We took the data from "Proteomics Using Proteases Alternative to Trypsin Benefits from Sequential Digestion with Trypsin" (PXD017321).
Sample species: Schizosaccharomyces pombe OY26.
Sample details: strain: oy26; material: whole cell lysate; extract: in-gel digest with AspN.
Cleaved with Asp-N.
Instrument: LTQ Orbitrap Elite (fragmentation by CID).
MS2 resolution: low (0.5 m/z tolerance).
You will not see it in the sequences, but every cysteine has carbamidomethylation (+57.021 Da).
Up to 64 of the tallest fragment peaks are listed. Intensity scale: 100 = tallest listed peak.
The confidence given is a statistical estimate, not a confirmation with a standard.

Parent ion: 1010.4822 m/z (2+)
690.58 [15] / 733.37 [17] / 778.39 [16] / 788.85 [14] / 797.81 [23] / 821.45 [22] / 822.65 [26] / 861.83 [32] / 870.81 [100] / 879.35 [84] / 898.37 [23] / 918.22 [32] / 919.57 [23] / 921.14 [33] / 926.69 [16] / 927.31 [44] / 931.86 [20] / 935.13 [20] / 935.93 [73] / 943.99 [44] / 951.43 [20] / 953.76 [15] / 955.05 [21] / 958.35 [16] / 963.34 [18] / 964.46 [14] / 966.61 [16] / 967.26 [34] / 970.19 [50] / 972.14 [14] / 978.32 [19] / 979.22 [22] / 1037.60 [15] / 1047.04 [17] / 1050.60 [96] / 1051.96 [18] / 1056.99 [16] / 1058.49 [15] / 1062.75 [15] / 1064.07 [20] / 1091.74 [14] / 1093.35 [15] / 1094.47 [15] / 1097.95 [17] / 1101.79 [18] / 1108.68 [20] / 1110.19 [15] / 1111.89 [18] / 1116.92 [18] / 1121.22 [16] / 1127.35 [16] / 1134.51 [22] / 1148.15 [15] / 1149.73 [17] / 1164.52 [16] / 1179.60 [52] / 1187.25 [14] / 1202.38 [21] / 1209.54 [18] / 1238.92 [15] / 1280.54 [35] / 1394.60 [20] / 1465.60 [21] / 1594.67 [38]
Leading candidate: DLNILNHMVETNAEYLM [99%]
Modified residues: none | Calculated monoisotopic mass: 2018.9441 Da | Explained intensity: 30% | Backbone bonds with an ion: 9 of 16 | Taxon: Schizosaccharomyces pombe | Observed mass: 2018.950 Da
Ions assigned:
| m/z | ion |
|---|---|
| 1050.60 | b9 |
| 879.35 | b15 2+ |
| 935.93 | b16 2+ |
| 1179.60 | b10 |
| 970.19 | y8 |
| 1594.67 | b14 |
| 1280.54 | b11 |
| 1465.60 | b13 |
| 1394.60 | b12 |
| 951.43 | b8 |